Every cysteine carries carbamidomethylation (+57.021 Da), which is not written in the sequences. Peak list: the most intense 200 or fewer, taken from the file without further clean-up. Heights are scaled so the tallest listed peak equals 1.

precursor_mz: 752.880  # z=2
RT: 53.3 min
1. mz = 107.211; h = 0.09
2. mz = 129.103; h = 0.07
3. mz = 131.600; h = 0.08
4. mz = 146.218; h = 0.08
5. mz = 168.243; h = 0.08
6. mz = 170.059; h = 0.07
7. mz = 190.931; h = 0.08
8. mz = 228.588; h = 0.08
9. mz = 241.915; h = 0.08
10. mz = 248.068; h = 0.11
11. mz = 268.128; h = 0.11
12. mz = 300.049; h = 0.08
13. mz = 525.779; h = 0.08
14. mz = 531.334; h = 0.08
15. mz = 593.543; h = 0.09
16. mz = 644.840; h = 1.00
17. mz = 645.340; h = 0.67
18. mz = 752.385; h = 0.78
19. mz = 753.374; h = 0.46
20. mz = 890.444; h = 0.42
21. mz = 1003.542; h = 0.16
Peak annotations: y1-H2O at 129.10, y4 at 531.33, y11++ at 644.84, y11++ iso1 at 645.34, y7 at 890.44, y8 at 1003.54
Potential peptides:
* TDPSTLTEEEVRK, 90%
PTMs: none; Bond coverage: 4 of 12; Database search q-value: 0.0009; Organism: Mus musculus; Observed mass: 1503.745 Da; Order taken from the database: T1-D2, P3-T5, T7-E9, E10-K13

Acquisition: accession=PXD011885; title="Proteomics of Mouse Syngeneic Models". Sample source (organism): Mus musculus. Sample details: strain: LLCsr; tumor type: lung cancer; extract: membrane-enriched fraction. Digestion: trypsin. The measurements used Q Exactive as the mass spectrometer and HCD for fragmentation.